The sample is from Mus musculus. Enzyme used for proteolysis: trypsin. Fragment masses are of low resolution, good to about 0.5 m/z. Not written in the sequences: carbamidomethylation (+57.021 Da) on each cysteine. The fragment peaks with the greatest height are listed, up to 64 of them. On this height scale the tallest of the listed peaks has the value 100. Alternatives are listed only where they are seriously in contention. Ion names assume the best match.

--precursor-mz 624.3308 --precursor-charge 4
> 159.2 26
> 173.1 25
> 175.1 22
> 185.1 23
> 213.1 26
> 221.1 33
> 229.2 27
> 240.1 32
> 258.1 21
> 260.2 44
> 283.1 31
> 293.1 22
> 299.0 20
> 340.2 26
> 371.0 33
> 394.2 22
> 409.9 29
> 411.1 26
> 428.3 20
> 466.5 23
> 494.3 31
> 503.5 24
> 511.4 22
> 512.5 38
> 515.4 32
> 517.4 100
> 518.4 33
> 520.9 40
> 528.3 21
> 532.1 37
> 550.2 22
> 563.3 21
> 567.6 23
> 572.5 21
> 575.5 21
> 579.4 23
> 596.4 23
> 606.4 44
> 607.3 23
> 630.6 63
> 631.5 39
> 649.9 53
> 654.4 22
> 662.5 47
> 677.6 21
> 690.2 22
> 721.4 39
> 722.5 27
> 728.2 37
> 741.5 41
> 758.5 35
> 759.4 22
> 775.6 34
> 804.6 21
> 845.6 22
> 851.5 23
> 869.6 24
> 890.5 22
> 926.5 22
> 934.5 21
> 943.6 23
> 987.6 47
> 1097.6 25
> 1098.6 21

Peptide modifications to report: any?
Nope.

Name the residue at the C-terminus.
Lysine (K).

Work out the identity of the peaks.
260.2: y2
517.4: y5
630.6: y6
758.5: y7
943.6: y9
520.9: y10^2
1097.6: y11
721.4: b6
409.9: b7^2
649.9: b11^2
728.2: b13^2
428.3: b4-NH3
518.4: y5 isotope
759.4: y7 isotope
1098.6: y11 isotope

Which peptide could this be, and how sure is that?
  KKGMEFPSTYEVGPGQQLGSILK (confident, 99%)

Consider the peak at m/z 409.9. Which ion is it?
The ion observed at m/z 409.9 is b7^2. It represents the first 7 residues (KKGMEFP), charge 2+.

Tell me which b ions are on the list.
b6, b7, b11 and b13.

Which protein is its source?
Malonyl-CoA-acyl carrier protein transacylase, mitochondrial (Mcat, Q8R3F5), residues 335 to 357.

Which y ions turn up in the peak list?
y2, y5, y6, y7, y9, y10 and y11.